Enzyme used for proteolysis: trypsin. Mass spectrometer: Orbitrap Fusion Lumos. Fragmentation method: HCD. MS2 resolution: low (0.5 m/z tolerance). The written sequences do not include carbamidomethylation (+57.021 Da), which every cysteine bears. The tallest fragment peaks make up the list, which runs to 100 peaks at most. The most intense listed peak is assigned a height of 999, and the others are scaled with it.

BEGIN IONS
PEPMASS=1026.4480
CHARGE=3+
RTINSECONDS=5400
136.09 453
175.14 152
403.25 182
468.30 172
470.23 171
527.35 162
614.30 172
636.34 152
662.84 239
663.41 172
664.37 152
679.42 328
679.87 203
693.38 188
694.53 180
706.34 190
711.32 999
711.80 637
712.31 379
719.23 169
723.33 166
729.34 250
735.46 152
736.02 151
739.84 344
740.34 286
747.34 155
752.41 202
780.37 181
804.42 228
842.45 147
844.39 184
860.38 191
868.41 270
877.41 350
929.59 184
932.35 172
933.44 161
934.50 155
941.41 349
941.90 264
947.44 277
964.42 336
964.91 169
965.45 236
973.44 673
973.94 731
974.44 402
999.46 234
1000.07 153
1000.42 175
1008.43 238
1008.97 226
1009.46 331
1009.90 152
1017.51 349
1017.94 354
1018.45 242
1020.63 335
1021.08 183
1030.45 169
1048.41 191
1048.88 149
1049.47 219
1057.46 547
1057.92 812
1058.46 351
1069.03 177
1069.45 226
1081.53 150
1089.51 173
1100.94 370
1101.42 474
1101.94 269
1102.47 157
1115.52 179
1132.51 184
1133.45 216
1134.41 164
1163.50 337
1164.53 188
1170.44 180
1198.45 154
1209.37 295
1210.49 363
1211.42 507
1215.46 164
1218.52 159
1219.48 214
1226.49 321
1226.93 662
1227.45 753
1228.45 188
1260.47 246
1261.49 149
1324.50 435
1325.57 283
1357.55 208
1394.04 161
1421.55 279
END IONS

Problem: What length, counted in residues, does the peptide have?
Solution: It contains 30 residues.

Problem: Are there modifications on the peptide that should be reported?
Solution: Yes. What should be reported: oxidation on M25 and oxidation on M27.

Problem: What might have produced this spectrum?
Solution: GAINMGDAFSPAPAGNQGPPPMMGM(ox)NM(ox)NNR
Estimated probability: 90%
Competing matches: GAINMGDAFSPAPAGNQGPPPMM(ox)GMNM(ox)NNR (5%)

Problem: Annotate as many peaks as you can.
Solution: y1 = 175.14; y3 = 403.25; y7 = 868.41; y8 = 999.46; y10 = 1227.45; y10++ = 614.30; y11 = 1324.50; y11++ = 662.84; y12 = 1421.55; y12++ = 711.32; y13++ = 739.84; y18++ = 973.44; y19++ = 1008.97; y20++ = 1057.92; y21++ = 1101.42; y23++ = 1210.49; b10 = 964.42; b12 = 1132.51; b15 = 1357.55; b15++ = 679.42; b5-NH3 = 470.23; b9-NH3 = 860.38; b10-NH3 = 947.44; b12-NH3 = 1115.52; b9 or b19++ = 877.41; p-H2O+++ = 1020.63; y10 13C = 1228.45; y11 13C = 1325.57